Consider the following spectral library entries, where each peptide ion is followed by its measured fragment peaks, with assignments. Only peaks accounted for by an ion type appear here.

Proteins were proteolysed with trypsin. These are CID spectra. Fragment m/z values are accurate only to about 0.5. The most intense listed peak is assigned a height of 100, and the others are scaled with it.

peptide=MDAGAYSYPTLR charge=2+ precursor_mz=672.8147
(418.26, 23) a5
(446.31, 15) b5
(469.31, 15) y4-NH3
(486.38, 100) y4
(487.30, 27) y4 iso1
(514.52, 15) y9++
(550.04, 40) y10++
(591.36, 12) b6-H2O
(609.33, 39) b6
(610.31, 12) b6 iso1
(649.42, 32) y5
(663.56, 52) prec-H2O++
(736.46, 60) y6
(737.54, 16) y6 iso1
(841.48, 23) b8-H2O
(859.45, 24) b8
(899.64, 80) y7
(1027.60, 34) y9
Certainty: very strong

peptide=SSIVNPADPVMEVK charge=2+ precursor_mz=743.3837
(270.18, 9) b3-H2O
(288.14, 5) b3
(357.22, 5) y3-H2O
(359.17, 5) a4
(387.30, 6) b4
(483.35, 7) b5-H2O
(484.29, 10) b5-NH3
(493.36, 10) y9++
(501.19, 8) b5
(550.27, 12) y10++
(581.42, 5) b6-NH3
(605.37, 6) y5
(652.42, 5) b7-NH3
(656.51, 8) y12++
(702.41, 18) y6
(703.53, 7) y6 iso1
(784.39, 13) b8
(817.57, 12) y7
(888.60, 6) y8
(985.54, 100) y9
(986.54, 36) y9 iso1
(1099.64, 42) y10
(1100.64, 19) y10 iso1
(1111.74, 5) b11
(1198.81, 9) y11
(1339.76, 6) b13
(1340.89, 5) b13 iso1
Certainty: very strong